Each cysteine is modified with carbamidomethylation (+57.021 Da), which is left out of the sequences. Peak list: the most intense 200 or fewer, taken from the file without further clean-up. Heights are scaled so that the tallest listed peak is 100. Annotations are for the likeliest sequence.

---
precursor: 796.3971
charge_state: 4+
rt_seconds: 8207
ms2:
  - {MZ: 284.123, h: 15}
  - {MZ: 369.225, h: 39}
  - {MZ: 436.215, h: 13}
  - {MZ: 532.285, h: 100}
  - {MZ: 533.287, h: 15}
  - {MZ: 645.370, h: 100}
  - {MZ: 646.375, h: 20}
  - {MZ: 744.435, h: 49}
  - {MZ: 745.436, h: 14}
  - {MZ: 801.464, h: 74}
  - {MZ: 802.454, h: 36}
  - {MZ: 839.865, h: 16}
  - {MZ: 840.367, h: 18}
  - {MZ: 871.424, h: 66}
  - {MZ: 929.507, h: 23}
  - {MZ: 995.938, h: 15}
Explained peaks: 369.23 [y3], 532.29 [y4], 645.37 [y5], 744.44 [y6], 801.46 [y7], 929.51 [y8], 284.12 [internal-PEG], 533.29 [y4+i], 646.38 [y5+i], 745.44 [y6+i]
Best match: ELPEGYFAQINHFMNEVYAQGVIYPPR [weak]

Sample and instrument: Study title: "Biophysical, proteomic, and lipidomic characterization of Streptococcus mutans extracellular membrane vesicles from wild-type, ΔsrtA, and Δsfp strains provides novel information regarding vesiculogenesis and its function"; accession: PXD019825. The sample analysed here came from Streptococcus mutans serotype C. Experimental condition: material: cytoplasmic membrane; medium: Terleckyj defined medium; genotype: srtA deletion. The proteins underwent trypsin digestion. The peptides were measured on Q Exactive HF.